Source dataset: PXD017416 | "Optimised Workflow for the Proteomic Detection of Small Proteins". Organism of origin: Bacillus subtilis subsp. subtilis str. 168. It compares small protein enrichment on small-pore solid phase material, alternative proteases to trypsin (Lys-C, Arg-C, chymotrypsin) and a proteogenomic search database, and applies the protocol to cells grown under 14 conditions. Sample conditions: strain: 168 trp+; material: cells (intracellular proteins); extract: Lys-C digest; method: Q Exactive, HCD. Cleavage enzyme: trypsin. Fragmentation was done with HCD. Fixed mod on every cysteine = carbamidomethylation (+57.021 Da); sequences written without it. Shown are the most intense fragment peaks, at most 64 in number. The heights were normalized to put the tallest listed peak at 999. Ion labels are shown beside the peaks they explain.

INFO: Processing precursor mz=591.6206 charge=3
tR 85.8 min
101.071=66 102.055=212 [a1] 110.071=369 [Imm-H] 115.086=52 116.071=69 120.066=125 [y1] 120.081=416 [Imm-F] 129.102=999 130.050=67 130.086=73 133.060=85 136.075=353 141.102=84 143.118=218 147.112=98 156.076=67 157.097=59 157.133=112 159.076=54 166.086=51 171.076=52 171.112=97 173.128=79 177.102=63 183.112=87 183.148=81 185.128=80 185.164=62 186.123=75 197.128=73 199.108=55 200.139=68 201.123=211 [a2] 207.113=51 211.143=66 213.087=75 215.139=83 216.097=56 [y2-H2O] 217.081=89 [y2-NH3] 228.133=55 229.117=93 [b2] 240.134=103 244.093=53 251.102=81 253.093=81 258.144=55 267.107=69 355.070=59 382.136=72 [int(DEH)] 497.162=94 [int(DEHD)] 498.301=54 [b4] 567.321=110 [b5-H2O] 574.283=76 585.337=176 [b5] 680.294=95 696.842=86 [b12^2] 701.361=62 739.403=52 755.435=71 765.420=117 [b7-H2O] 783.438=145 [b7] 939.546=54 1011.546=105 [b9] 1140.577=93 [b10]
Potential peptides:
1) EVRLSPTIDEHDFNT, 0.99
Mods: none
Cleavages seen: 8 of 14
Measured neutral mass: 1771.840 Da